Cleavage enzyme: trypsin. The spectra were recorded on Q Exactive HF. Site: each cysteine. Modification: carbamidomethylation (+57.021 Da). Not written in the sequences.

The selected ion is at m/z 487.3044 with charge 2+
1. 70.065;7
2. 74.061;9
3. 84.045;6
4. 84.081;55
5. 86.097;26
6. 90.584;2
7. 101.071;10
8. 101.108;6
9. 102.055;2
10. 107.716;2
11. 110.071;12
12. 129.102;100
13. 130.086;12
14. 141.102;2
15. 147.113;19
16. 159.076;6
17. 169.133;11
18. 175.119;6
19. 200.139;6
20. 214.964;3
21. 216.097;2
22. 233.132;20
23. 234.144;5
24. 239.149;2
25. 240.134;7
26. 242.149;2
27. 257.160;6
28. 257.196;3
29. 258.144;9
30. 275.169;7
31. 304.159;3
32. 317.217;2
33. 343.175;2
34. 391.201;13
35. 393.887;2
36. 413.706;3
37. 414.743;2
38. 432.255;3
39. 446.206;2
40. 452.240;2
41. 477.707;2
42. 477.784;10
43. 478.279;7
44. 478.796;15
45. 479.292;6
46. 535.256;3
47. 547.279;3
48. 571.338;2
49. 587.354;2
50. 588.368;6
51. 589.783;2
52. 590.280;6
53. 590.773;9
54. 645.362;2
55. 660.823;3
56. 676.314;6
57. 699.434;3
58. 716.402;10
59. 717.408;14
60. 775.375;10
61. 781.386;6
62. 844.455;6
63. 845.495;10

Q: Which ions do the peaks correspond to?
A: 147.113 y1 +K, 275.169 y2 +Q, 588.368 y5 +SII, 717.408 y6 +E, 845.495 y7 +K, 257.196 b2 +KK, 699.434 b6, 129.102 y1-H2O, 130.086 y1-NH3, 257.160 y2-H2O, 258.144 y2-NH3, 571.338 y5-NH3, 414.743 y7-NH3++, 101.108 a1, 84.045 Imm-E-H2O, 84.081 Imm-K-NH3, 86.097 Imm-L/I, 101.071 Imm-Q, 102.055 Imm-E

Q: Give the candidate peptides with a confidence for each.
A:
- KKESIIQK, confident, 99%

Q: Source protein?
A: Nesprin-1 (A0A7M7IQN9), residues 9753 to 9760 (not unique: other genes encoding it, 8).